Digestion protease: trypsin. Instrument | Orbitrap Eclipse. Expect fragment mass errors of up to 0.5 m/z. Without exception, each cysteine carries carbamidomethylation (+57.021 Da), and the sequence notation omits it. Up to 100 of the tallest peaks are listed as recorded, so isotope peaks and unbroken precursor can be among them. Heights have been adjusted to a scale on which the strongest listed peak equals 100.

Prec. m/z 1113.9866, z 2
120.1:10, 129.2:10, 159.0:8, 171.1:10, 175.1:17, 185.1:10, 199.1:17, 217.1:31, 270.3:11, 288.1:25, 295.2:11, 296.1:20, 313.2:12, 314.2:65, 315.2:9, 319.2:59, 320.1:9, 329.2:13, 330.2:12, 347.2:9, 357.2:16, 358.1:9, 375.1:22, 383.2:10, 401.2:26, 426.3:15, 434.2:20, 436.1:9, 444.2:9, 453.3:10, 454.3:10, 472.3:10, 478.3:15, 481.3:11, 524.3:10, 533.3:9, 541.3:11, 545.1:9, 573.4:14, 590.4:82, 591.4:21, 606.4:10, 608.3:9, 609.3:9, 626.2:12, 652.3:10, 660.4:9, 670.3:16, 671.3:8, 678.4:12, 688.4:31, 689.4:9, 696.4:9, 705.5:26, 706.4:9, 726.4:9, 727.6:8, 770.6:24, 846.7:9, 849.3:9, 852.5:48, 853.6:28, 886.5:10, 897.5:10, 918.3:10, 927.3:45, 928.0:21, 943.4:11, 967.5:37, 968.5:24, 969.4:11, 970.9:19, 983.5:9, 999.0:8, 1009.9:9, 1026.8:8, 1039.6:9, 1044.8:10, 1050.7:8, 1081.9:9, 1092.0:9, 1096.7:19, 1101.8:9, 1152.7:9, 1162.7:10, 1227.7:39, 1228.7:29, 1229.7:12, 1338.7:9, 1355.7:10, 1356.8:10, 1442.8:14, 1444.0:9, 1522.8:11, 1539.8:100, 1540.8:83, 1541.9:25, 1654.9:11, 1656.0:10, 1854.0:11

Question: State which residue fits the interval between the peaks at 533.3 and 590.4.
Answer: For a gap of 57.1, the match is glycine (G), with residue mass 57.0.

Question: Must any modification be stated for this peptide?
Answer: The answer is no.

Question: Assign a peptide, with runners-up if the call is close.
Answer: TDASPTDPSQLFDFDGVDGSR 0.90

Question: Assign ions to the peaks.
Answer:
- imm(F), 120.1
- y1, 175.1
- b2-H2O, 199.1
- b2, 217.1
- b3-H2O, 270.3
- b3, 288.1
- y3, 319.2
- a4, 347.2
- b4-H2O, 357.2
- b4, 375.1
- y4, 434.2
- a5, 444.2
- b5-H2O, 454.3
- b5, 472.3
- y5, 533.3
- b6, 573.4
- y6, 590.4
- y6 isotope, 591.4
- a7, 660.4
- b7-H2O, 670.3
- b7-H2O isotope, 671.3
- y12++, 678.4
- b7, 688.4
- b7 isotope, 689.4
- y7, 705.5
- y7 isotope, 706.4
- y14++, 770.6
- y8, 852.5
- y8 isotope, 853.6
- y17++, 927.3
- y9, 967.5
- y9 isotope, 968.5
- b10-NH3, 983.5
- y11, 1227.7
- y11 isotope, 1228.7
- y12-NH3, 1338.7
- y12, 1355.7
- y12 isotope, 1356.8
- y13, 1442.8
- b14, 1522.8
- y14, 1539.8
- y14 isotope, 1540.8
- y15, 1654.9
- y15 isotope, 1656.0

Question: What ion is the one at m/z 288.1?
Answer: What appears at m/z 288.1 is b3, namely the first 3 residues (TDA), charge 1+.

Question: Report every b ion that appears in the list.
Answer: b2, b3, b4, b5, b6, b7 and b14.

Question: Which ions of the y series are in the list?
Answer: y1, y3, y4, y5, y6, y7, y8, y9, y11, y12, y13, y14, y15 and y17.